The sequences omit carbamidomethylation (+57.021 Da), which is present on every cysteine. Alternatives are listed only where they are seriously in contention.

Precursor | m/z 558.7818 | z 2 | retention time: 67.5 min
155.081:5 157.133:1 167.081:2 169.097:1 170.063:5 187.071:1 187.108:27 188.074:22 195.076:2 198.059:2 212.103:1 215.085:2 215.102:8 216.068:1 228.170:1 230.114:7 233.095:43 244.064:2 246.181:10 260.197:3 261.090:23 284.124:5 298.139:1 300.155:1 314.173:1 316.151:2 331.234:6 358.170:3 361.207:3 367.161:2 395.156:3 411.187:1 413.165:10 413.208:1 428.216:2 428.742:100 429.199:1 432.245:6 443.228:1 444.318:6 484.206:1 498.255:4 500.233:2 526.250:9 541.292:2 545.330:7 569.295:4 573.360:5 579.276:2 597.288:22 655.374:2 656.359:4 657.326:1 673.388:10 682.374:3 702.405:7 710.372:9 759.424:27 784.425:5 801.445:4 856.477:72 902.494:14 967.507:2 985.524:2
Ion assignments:
mz,ion
155.081,internal-PG
187.071,internal-GE
233.095,a2+
260.197,y2+
261.090,b2+
284.124,internal-EPG
314.173,internal-EIA
331.234,y3+
413.165,internal-EPGE
428.742,y8++
429.199,internal-GEEI
444.318,y4+
526.250,internal-PGEEI
573.360,y5+
597.288,internal-PGEEIA
702.405,y6+
759.424,y7+
856.477,y8+
967.507,y9-H2O+
985.524,y9+
Peptide call: MEPGEEIAIK
Estimated probability: 99%
Monoisotopic mass: 1115.5533 Da
Error: -3.8 ppm
Matched intensity: 64%
Taxon: Aquifex aeolicus
Residues the ladder does not order: I9-K10

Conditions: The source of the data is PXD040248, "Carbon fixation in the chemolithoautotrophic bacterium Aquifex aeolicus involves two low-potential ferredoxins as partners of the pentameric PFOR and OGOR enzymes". Organism: Aquifex aeolicus. enzyme=trypsin. Measured on Q Exactive (HCD).